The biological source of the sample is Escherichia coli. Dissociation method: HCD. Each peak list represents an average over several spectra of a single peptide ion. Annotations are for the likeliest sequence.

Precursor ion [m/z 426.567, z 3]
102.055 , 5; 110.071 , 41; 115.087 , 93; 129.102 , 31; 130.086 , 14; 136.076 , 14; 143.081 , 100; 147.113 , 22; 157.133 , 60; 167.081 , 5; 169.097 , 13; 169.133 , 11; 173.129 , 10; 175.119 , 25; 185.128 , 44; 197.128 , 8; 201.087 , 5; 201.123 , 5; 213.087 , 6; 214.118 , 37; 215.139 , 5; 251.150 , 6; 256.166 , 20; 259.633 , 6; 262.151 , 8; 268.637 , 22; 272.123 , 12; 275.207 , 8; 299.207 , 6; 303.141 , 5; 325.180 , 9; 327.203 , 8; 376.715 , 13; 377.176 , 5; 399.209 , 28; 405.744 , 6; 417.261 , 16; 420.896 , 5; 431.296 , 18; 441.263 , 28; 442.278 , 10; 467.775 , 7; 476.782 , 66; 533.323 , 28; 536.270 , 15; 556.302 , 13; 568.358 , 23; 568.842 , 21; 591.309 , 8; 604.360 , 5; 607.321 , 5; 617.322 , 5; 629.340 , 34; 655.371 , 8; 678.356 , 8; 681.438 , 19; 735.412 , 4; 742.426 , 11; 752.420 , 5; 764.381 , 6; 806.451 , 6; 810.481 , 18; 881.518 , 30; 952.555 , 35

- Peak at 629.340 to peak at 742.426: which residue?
  With a residue mass of 113.084, leucine or isoleucine (L/I) matches the gap of 113.086.

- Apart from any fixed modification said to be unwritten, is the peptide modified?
  Yes: deamidation on N5.

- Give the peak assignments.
  y1 +R = 175.119, y3 +SH = 399.209, y4 +H = 536.270, y4^2+ = 268.637, y5^2+ +L = 325.180, y6 +N(+0.98) = 764.381, b3 +RFL = 417.261, b5 +PN(+0.98) = 629.340, b6 +L = 742.426, y4-18^2+ = 259.633, parent-17^3+ = 420.896, imm. H = 110.071

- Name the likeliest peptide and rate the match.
  RFLPN(+0.98)LHSHR
Estimated probability: 0.99

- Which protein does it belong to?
  Large ribosomal subunit protein bL28 (rpmB, P0A7M2), residues 28 to 37.

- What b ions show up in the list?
  b3, b5 and b6.